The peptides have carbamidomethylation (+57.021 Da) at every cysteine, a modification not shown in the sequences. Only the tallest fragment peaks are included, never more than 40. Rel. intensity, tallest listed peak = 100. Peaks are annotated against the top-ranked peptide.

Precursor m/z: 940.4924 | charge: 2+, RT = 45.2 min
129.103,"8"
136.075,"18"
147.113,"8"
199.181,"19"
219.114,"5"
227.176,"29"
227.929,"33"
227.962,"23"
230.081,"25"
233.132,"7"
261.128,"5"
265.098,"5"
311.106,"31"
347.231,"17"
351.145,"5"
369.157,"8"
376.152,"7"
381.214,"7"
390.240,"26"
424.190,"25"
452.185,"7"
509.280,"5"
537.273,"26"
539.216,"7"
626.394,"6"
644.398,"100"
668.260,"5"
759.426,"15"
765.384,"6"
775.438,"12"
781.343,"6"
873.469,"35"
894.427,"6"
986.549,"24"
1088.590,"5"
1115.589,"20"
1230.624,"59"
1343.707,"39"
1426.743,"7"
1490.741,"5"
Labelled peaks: {"129.103": "y(1)-18", "136.075": "imm(Y)", "147.113": "y(1)", "199.181": "a(2)", "227.176": "b(2)", "233.132": "int M(ox)I-28", "261.128": "int M(ox)I", "311.106": "int YM(ox)", "347.231": "y(3)", "376.152": "int M(ox)ID", "390.240": "b(3)", "424.190": "int LYM(ox)", "509.280": "a(4)", "537.273": "b(4)", "539.216": "int YM(ox)ID", "626.394": "y(6)-18", "644.398": "y(6)", "759.426": "y(7)", "765.384": "b(6)", "873.469": "y(8)", "894.427": "b(7)", "986.549": "y(9)", "1115.589": "y(10)", "1230.624": "y(11)", "1343.707": "y(12)", "1426.743": "y(13)-64", "1490.741": "y(13)"}
Best hit: ILYM(ox)IDEINDPSLTVK
Chance of being right: 99%
Also possible: nothing close
Elemental formula: C84H138N18O28S
Theoretical neutral mass: 1878.9649 Da
Precursor mass error: +2.9 ppm
Share of listed intensity explained: 79%
Backbone bonds with an ion: 11 of 15
From protein: Cytochrome c oxidase subunit 2 (COX2, G5CPG8)
Location: 83-98
Neutral mass: 1878.970 Da

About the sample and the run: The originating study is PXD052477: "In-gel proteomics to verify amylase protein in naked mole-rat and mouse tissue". Organisms in this study: Mus musculus and Heterocephalus glaber. Conditions of this sample: extract: in-gel tryptic digest. Peptides were produced with trypsin as the protease. Which instrument and fragmentation? Orbitrap Exploris 480 and HCD.